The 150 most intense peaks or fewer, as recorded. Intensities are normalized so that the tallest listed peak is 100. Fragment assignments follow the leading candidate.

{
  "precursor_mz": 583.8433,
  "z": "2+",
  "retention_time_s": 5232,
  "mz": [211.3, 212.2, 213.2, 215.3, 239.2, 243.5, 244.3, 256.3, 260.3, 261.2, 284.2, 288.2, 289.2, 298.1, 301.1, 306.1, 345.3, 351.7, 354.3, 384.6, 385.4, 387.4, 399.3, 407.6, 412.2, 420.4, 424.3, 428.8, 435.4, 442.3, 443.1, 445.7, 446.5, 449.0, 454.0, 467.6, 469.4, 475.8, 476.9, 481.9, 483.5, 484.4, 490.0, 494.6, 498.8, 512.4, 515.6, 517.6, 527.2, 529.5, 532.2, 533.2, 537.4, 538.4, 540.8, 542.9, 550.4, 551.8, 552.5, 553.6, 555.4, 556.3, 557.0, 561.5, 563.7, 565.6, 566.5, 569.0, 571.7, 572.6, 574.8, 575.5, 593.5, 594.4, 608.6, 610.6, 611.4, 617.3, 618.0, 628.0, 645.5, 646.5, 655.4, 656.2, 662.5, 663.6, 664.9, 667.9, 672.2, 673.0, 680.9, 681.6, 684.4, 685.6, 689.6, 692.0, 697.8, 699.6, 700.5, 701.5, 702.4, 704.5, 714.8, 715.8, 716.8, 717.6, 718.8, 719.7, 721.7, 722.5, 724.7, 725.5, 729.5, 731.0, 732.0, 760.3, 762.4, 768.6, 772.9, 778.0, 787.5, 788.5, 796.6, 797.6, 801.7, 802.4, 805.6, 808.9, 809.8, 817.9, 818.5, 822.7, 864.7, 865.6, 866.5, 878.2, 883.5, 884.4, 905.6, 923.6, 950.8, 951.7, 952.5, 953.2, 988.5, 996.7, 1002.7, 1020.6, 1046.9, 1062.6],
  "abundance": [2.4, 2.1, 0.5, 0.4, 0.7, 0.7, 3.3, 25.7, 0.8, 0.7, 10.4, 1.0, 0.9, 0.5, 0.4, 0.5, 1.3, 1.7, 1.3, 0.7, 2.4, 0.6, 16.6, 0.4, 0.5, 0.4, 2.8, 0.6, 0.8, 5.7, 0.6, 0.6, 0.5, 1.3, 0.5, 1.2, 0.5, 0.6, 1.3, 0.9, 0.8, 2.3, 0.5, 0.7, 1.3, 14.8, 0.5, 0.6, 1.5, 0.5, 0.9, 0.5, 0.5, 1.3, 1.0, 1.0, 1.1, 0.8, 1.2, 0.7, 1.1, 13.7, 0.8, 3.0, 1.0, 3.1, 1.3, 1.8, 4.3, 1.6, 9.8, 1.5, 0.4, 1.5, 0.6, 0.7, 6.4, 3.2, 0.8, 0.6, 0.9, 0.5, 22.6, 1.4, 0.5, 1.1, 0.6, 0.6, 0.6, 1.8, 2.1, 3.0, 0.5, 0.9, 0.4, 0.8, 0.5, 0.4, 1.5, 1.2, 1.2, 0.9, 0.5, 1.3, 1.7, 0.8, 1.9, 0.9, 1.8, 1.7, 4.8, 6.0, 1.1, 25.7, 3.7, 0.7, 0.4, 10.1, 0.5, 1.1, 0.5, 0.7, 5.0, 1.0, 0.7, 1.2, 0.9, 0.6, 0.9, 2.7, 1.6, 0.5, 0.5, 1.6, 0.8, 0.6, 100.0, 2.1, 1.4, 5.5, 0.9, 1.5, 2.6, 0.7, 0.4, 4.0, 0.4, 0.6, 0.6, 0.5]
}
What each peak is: 244.3 = y2 +PK; 442.3 = y4 +PT; 556.3 = y5 +N; 655.4 = y6 +V; 768.6 = y7 +I; 883.5 = y8 +D; 996.7 = y9 +I; 284.2 = b2 +(cam)-LI; 399.3 = b3 +D; 512.4 = b4 +I; 611.4 = b5 +V; 725.5 = b6 +N; 923.6 = b8 +PT; 424.3 = y4-H2O; 256.3 = a2; 484.4 = a4; 574.8 = precursor-H2O^2; 656.2 = y6 iso1; 884.4 = y8 iso1
Rank 1: (cam)-LIDIVNPTPK
Chance of being right: 85%
Chemical formula: C53H91N13O16
Mass error: +1.2 ppm
Share of listed intensity explained: 61%
Backbone bonds with an ion: 7 of 9
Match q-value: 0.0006
Protein: Small ribosomal subunit protein uS10 (rpsJ, A6QJ93)
Neutral mass: 1165.672 Da
Order not fixed by the main ion series: P7-T8, P9-K10

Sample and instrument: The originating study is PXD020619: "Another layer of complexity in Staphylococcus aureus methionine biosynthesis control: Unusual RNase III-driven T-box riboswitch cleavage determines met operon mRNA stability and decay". Sample source (organism): Staphylococcus aureus subsp. aureus str. Newman. Experimental condition: strain: Newman; material: cells; medium: chemically defined medium without methionine; treatment: methionine addition after methionine deprivation; dose: 10 mM methionine; time: 240 min after methionine addition; method: Orbitrap Elite, label-free. The enzyme used for digestion was trypsin. The fragmentation method was CID. Expect fragment mass errors of up to 0.5 m/z.